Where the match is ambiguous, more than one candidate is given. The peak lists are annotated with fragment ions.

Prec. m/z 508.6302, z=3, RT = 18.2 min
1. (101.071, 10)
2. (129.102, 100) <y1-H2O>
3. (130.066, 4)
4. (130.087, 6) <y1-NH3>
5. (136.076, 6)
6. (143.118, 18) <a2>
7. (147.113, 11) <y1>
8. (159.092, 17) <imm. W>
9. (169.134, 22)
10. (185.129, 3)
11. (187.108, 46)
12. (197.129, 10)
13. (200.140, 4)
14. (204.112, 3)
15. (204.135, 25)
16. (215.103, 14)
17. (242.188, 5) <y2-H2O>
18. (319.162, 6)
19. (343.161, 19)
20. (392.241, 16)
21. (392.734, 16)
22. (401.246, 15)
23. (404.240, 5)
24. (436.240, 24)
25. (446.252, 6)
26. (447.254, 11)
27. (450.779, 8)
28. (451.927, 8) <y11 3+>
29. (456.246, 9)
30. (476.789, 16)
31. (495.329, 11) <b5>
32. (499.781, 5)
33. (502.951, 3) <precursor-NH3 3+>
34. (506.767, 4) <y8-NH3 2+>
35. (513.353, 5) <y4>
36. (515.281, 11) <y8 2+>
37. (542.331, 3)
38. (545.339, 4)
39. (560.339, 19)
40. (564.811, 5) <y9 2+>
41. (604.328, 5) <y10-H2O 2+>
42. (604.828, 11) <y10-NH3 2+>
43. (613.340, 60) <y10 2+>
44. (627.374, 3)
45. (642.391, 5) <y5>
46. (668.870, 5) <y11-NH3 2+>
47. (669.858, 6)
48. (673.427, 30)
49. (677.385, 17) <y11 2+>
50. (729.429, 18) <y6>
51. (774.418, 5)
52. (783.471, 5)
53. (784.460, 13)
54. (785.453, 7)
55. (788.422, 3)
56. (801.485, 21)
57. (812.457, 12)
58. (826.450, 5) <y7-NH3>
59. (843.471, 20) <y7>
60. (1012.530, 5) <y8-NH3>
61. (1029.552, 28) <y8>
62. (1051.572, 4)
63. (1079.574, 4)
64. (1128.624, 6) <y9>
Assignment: GLKPVWNSERPLK, probability 0.99
Mods: none
Error: +4.4 ppm
Protein match: Orotidine 5'-phosphate decarboxylase (MMP1270, Q6LXS8)
Residues: 258-270
Species: Methanococcus maripaludis
Precursor neutral mass: 1522.869 Da

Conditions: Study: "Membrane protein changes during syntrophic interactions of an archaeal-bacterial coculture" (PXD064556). The study's record names Nitratidesulfovibrio vulgaris str. Hildenborough and Methanococcus maripaludis S2. The sample: treatment: monoculture; material: whole cells; medium: CCMA medium, anaerobic, 37 °C; time: stationary phase. Digest: trypsin. Measured on Orbitrap Exploris 480 (HCD).